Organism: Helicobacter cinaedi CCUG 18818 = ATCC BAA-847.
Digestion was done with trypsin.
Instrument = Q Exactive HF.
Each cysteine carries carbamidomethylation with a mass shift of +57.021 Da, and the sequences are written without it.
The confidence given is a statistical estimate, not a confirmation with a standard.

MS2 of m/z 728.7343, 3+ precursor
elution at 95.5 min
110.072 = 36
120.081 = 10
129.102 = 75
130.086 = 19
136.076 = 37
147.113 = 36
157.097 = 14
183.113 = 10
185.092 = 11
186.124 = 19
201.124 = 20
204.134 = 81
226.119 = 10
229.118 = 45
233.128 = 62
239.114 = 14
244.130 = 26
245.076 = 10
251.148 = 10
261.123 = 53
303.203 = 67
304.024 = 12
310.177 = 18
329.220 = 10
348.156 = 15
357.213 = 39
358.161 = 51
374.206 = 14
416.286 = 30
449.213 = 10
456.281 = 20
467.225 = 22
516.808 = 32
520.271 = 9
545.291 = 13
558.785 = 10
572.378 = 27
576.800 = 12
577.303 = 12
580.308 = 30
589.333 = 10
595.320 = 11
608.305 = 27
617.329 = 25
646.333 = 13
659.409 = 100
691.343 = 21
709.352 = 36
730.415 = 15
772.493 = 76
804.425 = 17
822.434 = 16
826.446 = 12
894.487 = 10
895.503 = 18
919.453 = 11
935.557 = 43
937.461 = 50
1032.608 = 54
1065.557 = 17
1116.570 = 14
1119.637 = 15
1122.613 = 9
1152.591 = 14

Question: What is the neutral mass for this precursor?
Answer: The m/z less the proton mass (1.00728), all multiplied by 3, is 2183.181 Da.

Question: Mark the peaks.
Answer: y_1 +K = 147.113 | y_2 +G = 204.134 | y_3 +V = 303.203 | y_4 +I = 416.286 | y_6 +GV = 572.378 | y_7 +S = 659.409 | y_8 +I = 772.493 | y_9 +Y = 935.557 | y_10 +P = 1032.608 | y_10++ = 516.808 | y_11 +S = 1119.637 | b_2 +LD = 229.118 | b_3 +E = 358.161 | b_5 +LH = 608.305 | b_6 +T = 709.352 | b_7 +L = 822.434 | b_8 +D = 937.461 | b_9 +K = 1065.557 | b_10 +S = 1152.591 | b_10++ = 576.800 | y_1-H2O = 129.102 | y_1-NH3 = 130.086 | y_2-H2O = 186.124 | b_6-H2O = 691.343 | b_7-H2O = 804.425 | b_8-H2O = 919.453 | a_2 = 201.124 | a_5 = 580.308 | internal GV = 157.097 | internal SP = 185.092 | internal PY-CO = 233.128 | internal HT = 239.114 | internal DK = 244.130 | internal DE = 245.076 | internal LH = 251.148 | internal PY = 261.123 | internal SPY = 348.156 | internal LDK = 357.213 | internal PYI = 374.206 | internal HTLD = 467.225 | internal PYISGV = 617.329 | H immonium = 110.072 | Y immonium = 136.076 | b_10++ iso1 = 577.303

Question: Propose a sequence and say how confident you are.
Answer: LDELHTLDKSPYISGVIVGK
ID confidence: 0.99

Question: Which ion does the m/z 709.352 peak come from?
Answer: m/z 709.352 corresponds to b_6, i.e. the first 6 residues (LDELHT), charge 1+.

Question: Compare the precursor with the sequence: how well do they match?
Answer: Compared with the calculated m/z (728.7352), the error amounts to -1.2 ppm.

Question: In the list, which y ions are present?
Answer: y1, y2, y3, y4, y6, y7, y8, y9, y10 and y11.

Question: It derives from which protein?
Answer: 1-(5-phosphoribosyl)-5-[(5-phosphoribosylamino)methylideneamino] imidazole-4-carboxamide isomerase (hisA, A0ABN0BCJ9), residues 202 to 221.